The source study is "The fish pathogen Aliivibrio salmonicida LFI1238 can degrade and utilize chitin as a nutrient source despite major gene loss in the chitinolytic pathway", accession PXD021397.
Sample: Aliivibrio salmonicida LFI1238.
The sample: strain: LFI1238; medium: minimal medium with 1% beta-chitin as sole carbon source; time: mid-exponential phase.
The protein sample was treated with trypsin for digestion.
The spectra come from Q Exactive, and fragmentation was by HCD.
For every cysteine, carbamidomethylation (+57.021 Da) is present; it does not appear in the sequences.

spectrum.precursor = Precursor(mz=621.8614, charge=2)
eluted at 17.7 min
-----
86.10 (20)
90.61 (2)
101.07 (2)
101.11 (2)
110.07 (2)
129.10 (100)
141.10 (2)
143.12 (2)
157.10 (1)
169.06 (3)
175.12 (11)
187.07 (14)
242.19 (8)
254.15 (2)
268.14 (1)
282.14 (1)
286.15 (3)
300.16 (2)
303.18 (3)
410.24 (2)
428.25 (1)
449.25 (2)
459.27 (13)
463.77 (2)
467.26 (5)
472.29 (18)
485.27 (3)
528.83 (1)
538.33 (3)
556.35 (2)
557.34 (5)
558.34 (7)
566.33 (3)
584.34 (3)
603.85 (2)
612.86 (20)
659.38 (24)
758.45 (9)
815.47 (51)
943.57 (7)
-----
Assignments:
175.12: y1+
303.18: y2+
459.27: y4+
558.34: y5+
659.38: y6+
758.45: y7+
815.47: y8+
943.57: y9+
472.29: y9++
528.83: y10++
557.34: y11++
187.07: b2+
300.16: b3+
428.25: b4+
485.27: b5+
584.34: b6+
286.15: y2-NH3+
463.77: y9-NH3++
169.06: b2-H2O+
282.14: b3-H2O+
410.24: b4-H2O+
467.26: b5-H2O+
566.33: b6-H2O+
556.35: a6+
612.86: prec-H2O++
129.10: int(GV-CO)
157.10: int(GV)
242.19: int(LK)
86.10: immonium L/I
101.07: immonium Q
101.11: immonium K
Peptide matches:
1. EGLKGVTVGVQR, 0.99
PTMs: none; Calculated mass: 1241.7092 Da; Matched intensity: 95%; Bonds covered: 10 of 11; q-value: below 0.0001; Protein: Arginine/ornithine periplasmic binding protein-dependent transporter (aotJ, B6EH61); Residues the ladder does not order: G9-V10